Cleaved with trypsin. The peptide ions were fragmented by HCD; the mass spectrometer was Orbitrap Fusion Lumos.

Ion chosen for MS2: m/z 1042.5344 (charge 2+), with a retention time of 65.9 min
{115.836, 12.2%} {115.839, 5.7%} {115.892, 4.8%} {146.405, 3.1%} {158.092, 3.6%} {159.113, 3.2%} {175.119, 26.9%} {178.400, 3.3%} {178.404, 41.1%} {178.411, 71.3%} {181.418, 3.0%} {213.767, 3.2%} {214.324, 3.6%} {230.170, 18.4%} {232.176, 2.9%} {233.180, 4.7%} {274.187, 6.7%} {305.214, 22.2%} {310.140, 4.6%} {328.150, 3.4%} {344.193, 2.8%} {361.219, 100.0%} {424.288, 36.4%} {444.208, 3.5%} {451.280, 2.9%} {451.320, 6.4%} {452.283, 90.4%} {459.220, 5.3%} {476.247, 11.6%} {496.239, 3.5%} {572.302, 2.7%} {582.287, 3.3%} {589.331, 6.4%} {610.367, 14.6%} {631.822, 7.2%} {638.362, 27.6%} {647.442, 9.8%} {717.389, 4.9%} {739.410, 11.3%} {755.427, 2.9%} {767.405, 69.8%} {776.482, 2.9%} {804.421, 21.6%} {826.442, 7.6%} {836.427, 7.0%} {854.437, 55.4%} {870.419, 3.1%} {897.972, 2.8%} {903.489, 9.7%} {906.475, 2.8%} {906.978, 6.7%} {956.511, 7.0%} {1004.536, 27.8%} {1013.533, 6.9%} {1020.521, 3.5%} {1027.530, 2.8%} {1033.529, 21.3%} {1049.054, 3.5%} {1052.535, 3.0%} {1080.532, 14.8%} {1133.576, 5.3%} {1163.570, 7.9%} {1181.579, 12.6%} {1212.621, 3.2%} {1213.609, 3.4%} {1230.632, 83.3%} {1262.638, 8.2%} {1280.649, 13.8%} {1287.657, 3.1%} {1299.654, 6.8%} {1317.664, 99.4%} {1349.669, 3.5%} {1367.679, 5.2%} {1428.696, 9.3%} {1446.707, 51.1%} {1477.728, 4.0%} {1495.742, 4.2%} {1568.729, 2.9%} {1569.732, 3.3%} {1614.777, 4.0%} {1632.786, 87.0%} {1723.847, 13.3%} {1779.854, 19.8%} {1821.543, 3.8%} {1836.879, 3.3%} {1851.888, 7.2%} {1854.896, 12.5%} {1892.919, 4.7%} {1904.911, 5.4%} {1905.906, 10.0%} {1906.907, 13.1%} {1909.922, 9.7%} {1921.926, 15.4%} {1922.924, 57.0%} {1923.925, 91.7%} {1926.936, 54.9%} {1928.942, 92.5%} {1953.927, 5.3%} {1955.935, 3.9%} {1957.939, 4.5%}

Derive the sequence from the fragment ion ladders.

Precursor m/z 1042.5344 at 2+ works out to 2083.054 Da neutral mass.

The y series goes from the C-terminus, and its starting value is water plus a proton (19.018):
y1 175.119: +156.101 = R
y2 274.187: +99.068 = V
y3 361.219: +87.032 = S
y4 476.247: +115.028 = D
y5 589.331: +113.084 = L/I
y6 717.389: +128.058 = Q
y7 804.421: +87.032 = S
y8 903.489: +99.068 = V
y9 1004.536: +101.047 = T
y10 1133.576: +129.040 = E
y11 1230.632: +97.056 = P
y12 1317.664: +87.032 = S
y13 1446.707: +129.043 = E
y14 1632.786: +186.079 = W
Whole peptide (MH+) minus the last y ion: 451.28 = F with the terminal +304.21

b series, read from the N-terminus, beginning at a proton (1.007):
b1 452.283: +451.276 = F with the terminal +304.21
b2 638.362: +186.079 = W
b3 767.405: +129.043 = E
b4 854.437: +87.032 = S
b6 1080.532: +226.095 = tentatively E + P, order unknown
b7 1181.579: +101.047 = T
b8 1280.649: +99.070 = V
b9 1367.679: +87.030 = S
b10 1495.742: +128.063 = Q
b12 1723.847: +228.105 = tentatively D + L/I, or E + V, or M + P, or N + N, order unknown
Gap between the last b ion and the whole peptide (MH+, less water): 342.20 = residues not identified by this step

The spectrum is assigned to [+304.2071]-FWESPETVSQLDSVR, calculated mass 2083.055 Da. The steps do not tell L from I, so the letters chosen there are not shown by the ladders.

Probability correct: 0.99
Labelled peaks: 158.092 -> y1-NH3 | 175.119 -> y1 | 274.187 -> y2 | 305.214 -> tag ion | 310.140 -> int. PET-H2O | 328.150 -> int. PET | 344.193 -> y3-NH3 | 361.219 -> y3 | 424.288 -> a1 | 444.208 -> int. SQLD | 452.283 -> b1 | 459.220 -> y4-NH3 | 476.247 -> y4 | 572.302 -> y5-NH3 | 589.331 -> y5 | 610.367 -> a2 | 638.362 -> b2 | 717.389 -> y6 | 739.410 -> a3 | 767.405 -> b3 | 804.421 -> y7 | 826.442 -> a4 | 836.427 -> b4-H2O | 854.437 -> b4 | 903.489 -> y8 | 1004.536 -> y9 | 1033.529 -> precursor-H2O^2+ | 1052.535 -> a6 | 1080.532 -> b6 | 1133.576 -> y10 | 1163.570 -> b7-H2O | 1181.579 -> b7 | 1212.621 -> y11-H2O | 1213.609 -> y11-NH3 | 1230.632 -> y11 | 1262.638 -> b8-H2O | 1280.649 -> b8 | 1299.654 -> y12-H2O | 1317.664 -> y12 | 1349.669 -> b9-H2O | 1367.679 -> b9 | 1428.696 -> y13-H2O | 1446.707 -> y13 | 1477.728 -> b10-H2O | 1495.742 -> b10 | 1614.777 -> y14-H2O | 1632.786 -> y14 | 1723.847 -> b12 | 1892.919 -> b14-NH3